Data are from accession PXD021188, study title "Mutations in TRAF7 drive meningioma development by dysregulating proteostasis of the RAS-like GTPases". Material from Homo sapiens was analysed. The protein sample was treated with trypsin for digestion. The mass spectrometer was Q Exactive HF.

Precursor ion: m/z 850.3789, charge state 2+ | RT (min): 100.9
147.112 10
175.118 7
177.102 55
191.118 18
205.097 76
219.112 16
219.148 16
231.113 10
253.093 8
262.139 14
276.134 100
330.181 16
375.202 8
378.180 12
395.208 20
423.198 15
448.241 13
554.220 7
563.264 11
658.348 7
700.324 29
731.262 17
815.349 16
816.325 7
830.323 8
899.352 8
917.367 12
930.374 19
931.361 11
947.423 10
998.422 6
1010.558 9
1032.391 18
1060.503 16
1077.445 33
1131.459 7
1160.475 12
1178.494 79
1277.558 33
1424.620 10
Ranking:
  GFAFVTFDDHDSVDK [very high, 99%]
Modifications: none
Calculated monoisotopic mass: 1698.7526 Da
Bonds covered: 12 of 14
Order not shown by the fragments: G1-F2, S12-V13
Peak labels:
y1	147.112
y2	262.139
y4	448.241
y5	563.264
y6	700.324
y7	815.349
y8	930.374
y9	1077.445
y10	1178.494
y11	1277.558
y12	1424.620
b2	205.097
b3	276.134
b4	423.198
y10-H2O	1160.475
a2	177.102
a4	395.208
internal FA-CO	191.118
internal FA	219.112
internal DH	253.093